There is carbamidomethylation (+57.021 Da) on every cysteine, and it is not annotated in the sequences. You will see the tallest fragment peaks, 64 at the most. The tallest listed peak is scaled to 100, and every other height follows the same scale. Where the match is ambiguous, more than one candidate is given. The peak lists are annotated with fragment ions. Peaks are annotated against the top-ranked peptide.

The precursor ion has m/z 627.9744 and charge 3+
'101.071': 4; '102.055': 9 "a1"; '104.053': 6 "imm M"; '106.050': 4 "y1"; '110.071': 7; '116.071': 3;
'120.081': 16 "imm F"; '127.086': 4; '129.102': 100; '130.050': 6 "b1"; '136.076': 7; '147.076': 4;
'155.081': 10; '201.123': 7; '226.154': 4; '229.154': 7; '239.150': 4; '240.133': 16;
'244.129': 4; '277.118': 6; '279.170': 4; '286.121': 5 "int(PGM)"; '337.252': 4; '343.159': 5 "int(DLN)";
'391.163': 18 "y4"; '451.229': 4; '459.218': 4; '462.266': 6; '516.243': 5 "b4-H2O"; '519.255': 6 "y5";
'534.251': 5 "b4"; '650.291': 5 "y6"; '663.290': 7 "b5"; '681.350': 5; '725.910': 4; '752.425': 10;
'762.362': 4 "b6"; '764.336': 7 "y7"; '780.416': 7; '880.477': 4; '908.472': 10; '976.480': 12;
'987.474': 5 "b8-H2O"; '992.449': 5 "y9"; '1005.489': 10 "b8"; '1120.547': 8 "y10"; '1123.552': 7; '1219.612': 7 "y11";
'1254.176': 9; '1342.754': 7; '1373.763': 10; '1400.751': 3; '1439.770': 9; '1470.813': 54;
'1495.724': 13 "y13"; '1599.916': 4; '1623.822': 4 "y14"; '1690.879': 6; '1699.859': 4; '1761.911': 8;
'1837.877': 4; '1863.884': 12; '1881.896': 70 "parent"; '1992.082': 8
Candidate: (ac)-SEKFEVKDLNMKPGMS
Match confidence: 99%
Mods: acetylation on the N-terminus
Intensity explained: 37%
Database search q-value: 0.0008
Source protein: Galectin-2 (Lgals2, Q9CQW5)
Position in protein: 2-17
Taxon: Mus musculus
Neutral mass: 1880.901 Da

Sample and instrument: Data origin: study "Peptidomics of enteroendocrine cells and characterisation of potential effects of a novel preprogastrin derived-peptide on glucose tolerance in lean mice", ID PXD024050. Taxonomy: Mus musculus. The samples were not digested with a protease. The spectra were recorded on Q Exactive.